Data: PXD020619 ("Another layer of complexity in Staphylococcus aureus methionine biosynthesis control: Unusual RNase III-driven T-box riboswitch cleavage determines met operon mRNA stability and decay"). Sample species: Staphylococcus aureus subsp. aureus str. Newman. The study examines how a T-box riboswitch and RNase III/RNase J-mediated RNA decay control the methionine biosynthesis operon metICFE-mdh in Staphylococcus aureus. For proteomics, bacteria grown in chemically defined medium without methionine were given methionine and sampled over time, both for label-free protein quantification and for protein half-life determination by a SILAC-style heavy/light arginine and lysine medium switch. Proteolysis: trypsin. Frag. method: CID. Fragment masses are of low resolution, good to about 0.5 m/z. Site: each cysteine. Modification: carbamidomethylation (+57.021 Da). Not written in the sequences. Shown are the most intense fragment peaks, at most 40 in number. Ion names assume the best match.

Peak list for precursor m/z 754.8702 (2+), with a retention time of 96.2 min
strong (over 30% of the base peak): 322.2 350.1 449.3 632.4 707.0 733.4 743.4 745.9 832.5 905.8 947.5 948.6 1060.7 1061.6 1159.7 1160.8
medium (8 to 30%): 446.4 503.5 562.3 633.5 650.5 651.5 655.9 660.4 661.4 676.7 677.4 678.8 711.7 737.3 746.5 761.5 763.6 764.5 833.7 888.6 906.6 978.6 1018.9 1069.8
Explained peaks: a2 at 322.2; b2 at 350.1; y4 at 446.4; b3 at 449.3; b4 at 562.3; y6 at 632.4; y6 iso1 at 633.5; b5-NH3 at 660.4; b5-NH3 iso1 at 661.4; b5 at 677.4; p-H2O^2+ at 745.9; y7 at 761.5; y8 at 832.5; y8 iso1 at 833.7; y9 at 947.5; y9 iso1 at 948.6; y10 at 1060.7; y10 iso1 at 1061.6; y11 at 1159.7; y11 iso1 at 1160.8
ID: WYVIDAEGQ(deam)TLGR
ID confidence: 95%
Mass error: -3.2 ppm | Matched intensity: 61% | Bond coverage: 7 of 12 | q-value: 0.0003 | Species: Staphylococcus aureus | Precursor neutral mass: 1507.726 Da